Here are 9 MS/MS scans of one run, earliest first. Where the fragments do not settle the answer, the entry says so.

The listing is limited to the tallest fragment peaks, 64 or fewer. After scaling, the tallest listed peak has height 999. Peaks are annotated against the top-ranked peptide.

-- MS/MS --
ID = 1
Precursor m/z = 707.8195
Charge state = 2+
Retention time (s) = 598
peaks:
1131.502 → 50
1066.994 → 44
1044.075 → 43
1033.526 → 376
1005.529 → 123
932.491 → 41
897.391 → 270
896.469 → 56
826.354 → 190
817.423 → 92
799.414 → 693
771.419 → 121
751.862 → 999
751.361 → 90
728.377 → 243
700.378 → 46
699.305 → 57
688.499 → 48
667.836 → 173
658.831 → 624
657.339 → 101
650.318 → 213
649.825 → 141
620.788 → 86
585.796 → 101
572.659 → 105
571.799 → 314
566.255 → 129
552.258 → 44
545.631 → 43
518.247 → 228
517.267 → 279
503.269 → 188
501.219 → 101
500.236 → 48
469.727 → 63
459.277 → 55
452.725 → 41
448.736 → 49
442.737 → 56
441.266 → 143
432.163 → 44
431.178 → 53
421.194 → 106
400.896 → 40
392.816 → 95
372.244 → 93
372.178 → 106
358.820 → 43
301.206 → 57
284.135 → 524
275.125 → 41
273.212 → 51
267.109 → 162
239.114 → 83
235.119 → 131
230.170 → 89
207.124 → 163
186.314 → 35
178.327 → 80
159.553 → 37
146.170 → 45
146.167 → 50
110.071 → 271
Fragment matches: y2 = 284.135; y3 = 421.194; y4 = 518.247; b1 = 301.206; b2 = 372.244; b3 = 459.277; b6 = 826.354; b7 = 897.391; b9 = 1131.502; b9^2 = 566.255; y2-17 = 267.109; y4-18 = 500.236; y4-17 = 501.219; b3-18 = 441.266; b5-98 = 657.339; b6-98 = 728.377; b7-98 = 799.414; b8-98 = 896.469; b9-98 = 1033.526; b9-98^2 = 517.267; b10-98^2 = 585.796; a1 = 273.212; parent-98^2 = 658.831; parent-17^2 = 699.305; int(PH-28) = 207.124; int(PH) = 235.119; int(HH) = 275.125; int(PHH) = 372.178; Imm-H = 110.071; cleaved tag = 230.170
Proposed sequence: [TMT6plex]-AASS[Phospho]EAAPHHQ
Chance of being right: 0.75
Runners-up: [TMT6plex]-AAS[Phospho]SEAAPHHQ (confidence 0.25)
Too few site-determining ions to place the modification firmly.

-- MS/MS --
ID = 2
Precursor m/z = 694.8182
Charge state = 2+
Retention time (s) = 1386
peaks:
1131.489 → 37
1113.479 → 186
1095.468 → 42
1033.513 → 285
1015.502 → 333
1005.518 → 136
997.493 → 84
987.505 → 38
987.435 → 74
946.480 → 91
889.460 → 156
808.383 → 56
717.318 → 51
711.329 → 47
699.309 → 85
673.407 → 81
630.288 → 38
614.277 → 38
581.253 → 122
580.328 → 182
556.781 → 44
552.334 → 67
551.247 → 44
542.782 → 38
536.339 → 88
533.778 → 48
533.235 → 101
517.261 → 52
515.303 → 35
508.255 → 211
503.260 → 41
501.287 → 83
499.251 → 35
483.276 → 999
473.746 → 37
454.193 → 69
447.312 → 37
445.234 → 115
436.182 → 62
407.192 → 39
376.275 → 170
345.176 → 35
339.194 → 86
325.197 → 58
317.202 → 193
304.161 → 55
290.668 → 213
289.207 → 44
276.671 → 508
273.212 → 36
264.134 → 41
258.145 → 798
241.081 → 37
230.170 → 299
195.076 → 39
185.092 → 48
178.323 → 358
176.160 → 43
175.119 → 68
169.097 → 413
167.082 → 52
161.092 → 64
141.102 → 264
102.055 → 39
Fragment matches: y2 = 161.092; y3 = 258.145; y4 = 345.176; y7 = 614.277; y8 = 711.329; y9 = 808.383; b1 = 317.202; b3 = 581.253; b7 = 987.435; b9 = 1131.489; b3-98 = 483.276; b4-98 = 580.328; b7-98 = 889.460; b8-98 = 946.480; b9-98 = 1033.513; b9-18 = 1113.479; a1 = 289.207; int(PA-28) = 141.102; int(SP-18) = 167.082; int(PA) = 169.097; int(SP) = 185.092; int(PPPD) = 407.192; int(PPDGS) = 454.193; int(PPPDGS) = 551.247; cleaved tag = 230.170
Proposed sequence: [TMT6plex]-SPS[Phospho]PPPDGSPAA
Chance of being right: 0.99
Monoisotopic mass: 1387.6224 Da

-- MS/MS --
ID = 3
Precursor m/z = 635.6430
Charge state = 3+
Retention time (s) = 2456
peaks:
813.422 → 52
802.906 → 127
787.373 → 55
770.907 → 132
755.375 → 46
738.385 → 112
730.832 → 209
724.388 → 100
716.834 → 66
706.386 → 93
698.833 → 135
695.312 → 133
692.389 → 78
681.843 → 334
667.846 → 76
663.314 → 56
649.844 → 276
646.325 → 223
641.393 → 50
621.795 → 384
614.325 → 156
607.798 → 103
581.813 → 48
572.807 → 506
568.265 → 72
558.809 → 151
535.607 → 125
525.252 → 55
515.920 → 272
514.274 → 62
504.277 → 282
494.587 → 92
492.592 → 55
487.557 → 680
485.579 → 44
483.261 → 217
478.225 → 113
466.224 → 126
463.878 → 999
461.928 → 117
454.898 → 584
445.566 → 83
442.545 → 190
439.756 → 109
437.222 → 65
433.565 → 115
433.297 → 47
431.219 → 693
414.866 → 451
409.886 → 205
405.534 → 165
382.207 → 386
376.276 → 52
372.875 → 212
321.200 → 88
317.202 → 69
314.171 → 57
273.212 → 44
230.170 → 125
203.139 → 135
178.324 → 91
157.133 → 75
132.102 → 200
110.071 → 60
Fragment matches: y1 = 132.102; y2 = 203.139; b1 = 317.202; b4 = 641.393; b4^2 = 321.200; b9^2 = 621.795; b10^2 = 695.312; b11^2 = 730.832; b12^2 = 787.373; y3-18 = 314.171; b7-98^2 = 439.756; b8-98^2 = 504.277; b9-98^2 = 572.807; b10-98^2 = 646.325; b11-98^2 = 681.843; b12-98^2 = 738.385; b13-98^2 = 802.906; Imm-H = 110.071; cleaved tag = 230.170
Proposed sequence: [TMT6plex]-SPARPAS[Phospho]EHM[Oxidation]AIEAL
Chance of being right: 0.99
Monoisotopic mass: 1903.9066 Da

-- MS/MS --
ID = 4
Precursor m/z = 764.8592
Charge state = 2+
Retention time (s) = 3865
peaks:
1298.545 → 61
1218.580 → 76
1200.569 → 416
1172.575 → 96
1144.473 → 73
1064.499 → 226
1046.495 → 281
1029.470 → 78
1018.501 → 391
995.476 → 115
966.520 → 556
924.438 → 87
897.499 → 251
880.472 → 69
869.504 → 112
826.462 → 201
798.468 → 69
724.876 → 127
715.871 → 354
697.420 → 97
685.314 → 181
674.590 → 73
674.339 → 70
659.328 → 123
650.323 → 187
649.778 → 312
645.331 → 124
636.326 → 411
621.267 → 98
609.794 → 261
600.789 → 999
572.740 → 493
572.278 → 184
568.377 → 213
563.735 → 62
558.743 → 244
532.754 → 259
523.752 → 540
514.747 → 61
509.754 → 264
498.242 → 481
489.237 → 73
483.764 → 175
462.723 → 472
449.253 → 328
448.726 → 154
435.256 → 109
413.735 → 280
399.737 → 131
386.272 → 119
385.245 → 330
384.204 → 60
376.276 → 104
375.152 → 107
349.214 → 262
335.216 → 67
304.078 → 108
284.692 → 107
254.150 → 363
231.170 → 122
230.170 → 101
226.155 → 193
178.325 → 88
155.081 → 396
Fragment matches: y2 = 231.170; y4 = 385.245; b1 = 386.272; b5 = 924.438; b5^2 = 462.723; b6 = 995.476; b6^2 = 498.242; b7 = 1144.473; b7^2 = 572.740; b8^2 = 621.267; b9 = 1298.545; b9^2 = 649.778; b3-98 = 568.377; b4-98 = 697.420; b5-98 = 826.462; b5-98^2 = 413.735; b6-98 = 897.499; b6-98^2 = 449.253; b6-18^2 = 489.237; b7-98 = 1046.495; b7-98^2 = 523.752; b7-18^2 = 563.735; b8-98^2 = 572.278; b9-98 = 1200.569; b9-98^2 = 600.789; b10-98^2 = 650.323; parent-98^2 = 715.871; int(PG) = 155.081; int(PGV) = 254.150; int(C[Methylthio]PG) = 304.078; cleaved tag = 230.170
Proposed sequence: [TMT6plex]-RLS[Phospho]EEAC[Methylthio]PGVL
Chance of being right: 0.99
Monoisotopic mass: 1527.7029 Da

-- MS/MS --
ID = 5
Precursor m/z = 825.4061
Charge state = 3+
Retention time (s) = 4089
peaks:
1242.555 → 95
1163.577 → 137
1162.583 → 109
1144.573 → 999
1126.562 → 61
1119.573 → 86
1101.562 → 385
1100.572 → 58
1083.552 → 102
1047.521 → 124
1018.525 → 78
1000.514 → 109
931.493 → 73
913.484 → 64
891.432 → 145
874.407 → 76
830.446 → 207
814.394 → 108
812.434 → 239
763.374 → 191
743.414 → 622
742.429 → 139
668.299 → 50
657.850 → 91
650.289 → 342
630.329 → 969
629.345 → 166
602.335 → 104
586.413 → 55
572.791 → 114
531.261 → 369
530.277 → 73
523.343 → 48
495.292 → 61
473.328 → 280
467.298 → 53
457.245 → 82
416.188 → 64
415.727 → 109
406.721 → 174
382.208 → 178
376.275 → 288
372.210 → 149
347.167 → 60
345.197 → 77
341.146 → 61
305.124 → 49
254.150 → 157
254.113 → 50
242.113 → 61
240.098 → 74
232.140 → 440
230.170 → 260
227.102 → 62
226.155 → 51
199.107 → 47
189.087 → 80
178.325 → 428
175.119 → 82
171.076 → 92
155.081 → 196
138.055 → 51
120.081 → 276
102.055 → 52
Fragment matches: y1 = 175.119; y2 = 232.140; y3 = 347.167; y6 = 668.299; y11 = 1162.583; b1 = 345.197; b3 = 531.261; b4 = 630.329; b5 = 743.414; b6 = 830.446; y4-18 = 416.188; y6-18 = 650.289; y7-18 = 763.374; y8-18 = 891.432; y10-18 = 1047.521; y11-18 = 1144.573; y11-18^2 = 572.791; b6-18 = 812.434; b7-98 = 913.484; b8-98 = 1000.514; b9-98 = 1101.562; a4 = 602.335; int(PG) = 155.081; int(ST-18) = 171.076; int(ST) = 189.087; int(PGV) = 254.150; int(PGVQ) = 382.208; int(PGVQI) = 495.292; Imm-F = 120.081; cleaved tag = 230.170; y11+i = 1163.577
Proposed sequence: [TMT6plex]-DGQ[Deamidated]VIST[Phospho]STLPGVQISFSDGR
Chance of being right: 0.90
Monoisotopic mass: 2473.1941 Da

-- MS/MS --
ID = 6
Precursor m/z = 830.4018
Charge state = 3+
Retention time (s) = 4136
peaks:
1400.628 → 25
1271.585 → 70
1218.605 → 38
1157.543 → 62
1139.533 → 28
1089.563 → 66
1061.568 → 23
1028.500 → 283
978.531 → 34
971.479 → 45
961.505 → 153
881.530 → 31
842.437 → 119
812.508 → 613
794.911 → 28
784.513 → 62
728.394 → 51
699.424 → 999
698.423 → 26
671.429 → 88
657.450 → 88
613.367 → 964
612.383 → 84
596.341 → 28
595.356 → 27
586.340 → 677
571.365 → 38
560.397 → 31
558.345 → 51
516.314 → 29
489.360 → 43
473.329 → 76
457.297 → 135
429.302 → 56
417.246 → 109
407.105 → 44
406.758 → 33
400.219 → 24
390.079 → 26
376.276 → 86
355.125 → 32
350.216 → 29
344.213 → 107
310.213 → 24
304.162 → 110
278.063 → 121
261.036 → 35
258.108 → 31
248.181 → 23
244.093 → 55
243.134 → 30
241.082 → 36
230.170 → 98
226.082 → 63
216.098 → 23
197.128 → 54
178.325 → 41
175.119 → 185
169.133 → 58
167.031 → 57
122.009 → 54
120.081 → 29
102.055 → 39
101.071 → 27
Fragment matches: y1 = 175.119; y2 = 304.162; y3 = 417.246; y4 = 516.314; y5 = 613.367; y6 = 728.394; y7 = 842.437; y8 = 971.479; y9 = 1028.500; y10 = 1157.543; y11 = 1271.585; y12 = 1400.628; b1 = 344.213; b2 = 457.297; b3 = 586.340; b4 = 699.424; b5 = 812.508; b6 = 961.505; b7 = 1089.563; b8 = 1218.605; y3-17 = 400.219; y5-17 = 596.341; y10-18 = 1139.533; a2 = 429.302; a3 = 558.345; a4 = 671.429; a5 = 784.513; a7 = 1061.568; int(PV-28) = 169.133; int(PV) = 197.128; int(EN-28) = 216.098; int(EN-18) = 226.082; int(IE) = 243.134; int(EN) = 244.093; int(QE) = 258.108; int(C[Methylthio]Q) = 278.063; int(PVL) = 310.213; int(C[Methylthio]QE) = 407.105; Imm-Q = 101.071; Imm-E = 102.055; cleaved tag = 230.170
Proposed sequence: [TMT6plex]-NIELIC[Methylthio]QENEGENDPVLQ[Deamidated]R
Chance of being right: 0.90
Monoisotopic mass: 2488.1777 Da

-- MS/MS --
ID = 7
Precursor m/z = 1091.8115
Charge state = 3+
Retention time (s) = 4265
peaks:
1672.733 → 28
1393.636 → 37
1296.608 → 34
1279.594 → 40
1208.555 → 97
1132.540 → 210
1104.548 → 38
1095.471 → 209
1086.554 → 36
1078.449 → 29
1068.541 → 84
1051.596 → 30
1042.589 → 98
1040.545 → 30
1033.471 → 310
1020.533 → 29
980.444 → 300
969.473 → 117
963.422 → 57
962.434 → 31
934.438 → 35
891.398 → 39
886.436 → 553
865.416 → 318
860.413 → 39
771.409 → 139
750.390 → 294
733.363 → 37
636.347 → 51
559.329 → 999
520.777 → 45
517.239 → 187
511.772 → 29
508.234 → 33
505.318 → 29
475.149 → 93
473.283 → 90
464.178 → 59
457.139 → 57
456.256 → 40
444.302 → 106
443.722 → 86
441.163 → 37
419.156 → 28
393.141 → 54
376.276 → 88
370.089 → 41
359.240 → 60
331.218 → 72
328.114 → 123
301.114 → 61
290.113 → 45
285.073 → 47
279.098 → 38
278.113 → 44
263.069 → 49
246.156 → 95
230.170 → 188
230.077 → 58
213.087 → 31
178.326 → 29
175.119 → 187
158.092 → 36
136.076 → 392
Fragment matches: y1 = 175.119; y2 = 246.156; y3 = 359.240; y4 = 473.283; y5 = 636.347; y6 = 750.390; y7 = 865.416; y8 = 980.444; y9 = 1095.471; y10 = 1208.555; y11 = 1279.594; y12 = 1393.636; b1 = 331.218; b2 = 444.302; b3 = 559.329; b5 = 771.409; b6 = 886.436; b7 = 1033.471; b8 = 1132.540; y1-17 = 158.092; y4-17 = 456.256; y6-17 = 733.363; y8-18 = 962.434; y8-17 = 963.422; y9-17 = 1078.449; b7-64 = 969.473; b8-64 = 1068.541; a8 = 1104.548; int(DP) = 213.087; int(DN) = 230.077; int(DM[Oxidation]) = 263.069; int(NY) = 278.113; int(YD) = 279.098; int(DNA) = 301.114; int(DPD) = 328.114; int(YC[Methylthio]G) = 370.089; int(YDN) = 393.141; int(YDNA) = 464.178; int(PDDM[Oxidation]) = 475.149; Imm-Y = 136.076; cleaved tag = 230.170
Proposed sequence: [TMT6plex]-TLDPDDM[Oxidation]VYC[Methylthio]GVYDNALDN[Deamidated]DNYNLAR isolated at M+2
Chance of being right: 0.90
Monoisotopic mass: 3270.3994 Da

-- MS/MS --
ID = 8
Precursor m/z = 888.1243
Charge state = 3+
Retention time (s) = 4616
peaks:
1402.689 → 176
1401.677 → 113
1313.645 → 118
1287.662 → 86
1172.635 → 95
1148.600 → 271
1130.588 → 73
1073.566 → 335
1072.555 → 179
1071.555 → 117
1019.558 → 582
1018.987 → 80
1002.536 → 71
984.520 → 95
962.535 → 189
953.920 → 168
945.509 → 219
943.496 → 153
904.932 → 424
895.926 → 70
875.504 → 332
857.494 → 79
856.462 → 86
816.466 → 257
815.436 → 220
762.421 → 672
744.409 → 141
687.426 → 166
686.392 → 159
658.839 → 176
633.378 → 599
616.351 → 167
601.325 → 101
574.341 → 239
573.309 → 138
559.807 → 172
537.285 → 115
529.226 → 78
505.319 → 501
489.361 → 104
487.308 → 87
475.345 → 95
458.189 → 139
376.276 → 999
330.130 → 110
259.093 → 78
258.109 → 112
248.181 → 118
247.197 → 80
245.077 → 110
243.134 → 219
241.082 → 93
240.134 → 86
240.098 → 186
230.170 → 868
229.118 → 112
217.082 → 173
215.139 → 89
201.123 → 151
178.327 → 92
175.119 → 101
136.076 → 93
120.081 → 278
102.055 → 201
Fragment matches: y1 = 376.276; y2 = 475.345; y6 = 945.509; y9^2 = 658.839; y15^2 = 895.926; b8 = 1072.555; Imm-E = 102.055; cleaved tag = 230.170; b8+i = 1073.566
Proposed sequence: [TMT6plex]-ERAERGGSSGEELEDEEPVK[TMT6plex] isolated at M+1
Chance of being right: 0.45
Runners-up: none of these (confidence 0.55)

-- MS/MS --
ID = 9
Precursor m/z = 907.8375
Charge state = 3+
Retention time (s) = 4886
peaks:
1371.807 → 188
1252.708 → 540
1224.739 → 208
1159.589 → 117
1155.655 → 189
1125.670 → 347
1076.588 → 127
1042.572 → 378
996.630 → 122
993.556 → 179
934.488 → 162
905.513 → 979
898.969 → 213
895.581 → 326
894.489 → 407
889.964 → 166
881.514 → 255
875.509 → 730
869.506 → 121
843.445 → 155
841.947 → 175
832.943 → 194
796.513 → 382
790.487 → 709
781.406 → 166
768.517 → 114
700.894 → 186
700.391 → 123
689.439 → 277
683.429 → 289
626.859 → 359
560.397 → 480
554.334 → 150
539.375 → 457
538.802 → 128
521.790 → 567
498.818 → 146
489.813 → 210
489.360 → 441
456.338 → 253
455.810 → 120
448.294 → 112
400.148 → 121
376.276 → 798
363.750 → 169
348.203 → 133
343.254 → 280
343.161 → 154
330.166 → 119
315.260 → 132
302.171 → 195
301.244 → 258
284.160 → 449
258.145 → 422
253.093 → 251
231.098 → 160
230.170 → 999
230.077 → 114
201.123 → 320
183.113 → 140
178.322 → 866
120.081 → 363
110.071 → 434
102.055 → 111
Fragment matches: y1 = 376.276; y2 = 489.360; y3 = 560.397; y4 = 689.439; y5 = 790.487; y6 = 905.513; y7 = 1042.572; y7^2 = 521.790; y8 = 1155.655; y9 = 1252.708; y9^2 = 626.859; y10^2 = 700.391; b1 = 343.254; b2 = 456.338; b5 = 781.406; b6 = 894.489; b7 = 993.556; b3-98 = 539.375; b5-98 = 683.429; b6-98 = 796.513; b7-98 = 895.581; b8-98 = 996.630; b8-18 = 1076.588; b9-98 = 1125.670; b10-98 = 1224.739; b11-98 = 1371.807; a1 = 315.260; int(VT-18) = 183.113; int(VT) = 201.123; int(TQ[Deamidated]) = 231.098; int(HD) = 253.093; int(SGI) = 258.145; int(VTQ[Deamidated]) = 330.166; int(PLH) = 348.203; Imm-E = 102.055; Imm-H = 110.071; Imm-F = 120.081; cleaved tag = 230.170; y10^2+i = 700.894
Proposed sequence: [TMT6plex]-LLT[Phospho]SGIVTQ[Deamidated]VFPLHDTEALK[TMT6plex]
Chance of being right: 0.90
Monoisotopic mass: 2720.4807 Da

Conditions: Source organism: Mus musculus. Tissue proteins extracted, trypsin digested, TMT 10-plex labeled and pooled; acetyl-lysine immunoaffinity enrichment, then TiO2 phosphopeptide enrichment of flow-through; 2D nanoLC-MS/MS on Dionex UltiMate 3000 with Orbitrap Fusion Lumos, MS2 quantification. The sample: strain: C57BL/6J; material: quadriceps muscle; extract: TiO2 phosphopeptide enrichment (acetyl-lysine flow-through); sex: male; mixed groups: young, aged, aged + Corylin, pooled reference. Proteins were proteolysed with trypsin. Which instrument? Orbitrap Fusion Lumos.